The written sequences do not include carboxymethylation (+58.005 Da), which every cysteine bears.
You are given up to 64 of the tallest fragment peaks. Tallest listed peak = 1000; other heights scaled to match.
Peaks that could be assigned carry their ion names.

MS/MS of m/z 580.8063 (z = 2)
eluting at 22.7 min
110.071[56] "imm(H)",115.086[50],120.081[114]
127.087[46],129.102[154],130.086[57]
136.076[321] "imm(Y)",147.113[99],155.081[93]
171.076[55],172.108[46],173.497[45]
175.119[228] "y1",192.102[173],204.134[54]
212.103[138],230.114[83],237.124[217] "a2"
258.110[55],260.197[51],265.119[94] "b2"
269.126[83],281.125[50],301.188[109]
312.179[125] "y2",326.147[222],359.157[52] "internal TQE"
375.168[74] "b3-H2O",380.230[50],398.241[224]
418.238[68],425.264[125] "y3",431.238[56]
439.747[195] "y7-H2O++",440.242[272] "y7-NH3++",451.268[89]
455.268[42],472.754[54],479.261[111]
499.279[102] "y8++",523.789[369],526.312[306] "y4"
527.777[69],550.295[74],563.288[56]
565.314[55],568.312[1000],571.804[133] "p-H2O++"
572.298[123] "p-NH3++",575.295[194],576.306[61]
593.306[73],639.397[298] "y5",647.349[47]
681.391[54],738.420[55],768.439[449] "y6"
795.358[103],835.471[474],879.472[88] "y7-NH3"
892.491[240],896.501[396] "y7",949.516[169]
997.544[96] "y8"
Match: YTQELTLHR
How sure: confident
Alternatives: none in contention
Modified residues: none | Molecular formula: C51H81N15O16 | Backbone bonds with an ion: 8 of 8 | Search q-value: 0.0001 | Neutral mass: 1159.598 Da | Order not shown by the fragments: none

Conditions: Species sampled: Sus scrofa. The study compares the proteomes of decellularized extracellular matrix (dECM) biomaterials from two porcine tissue sources. Native vocal fold tissue, vocal fold dECM, and a commercial small intestinal submucosa dECM were each analysed in six runs. The sample: material: vocal fold; treatment: decellularized. The proteins had been digested by trypsin. Spectra from Orbitrap Fusion.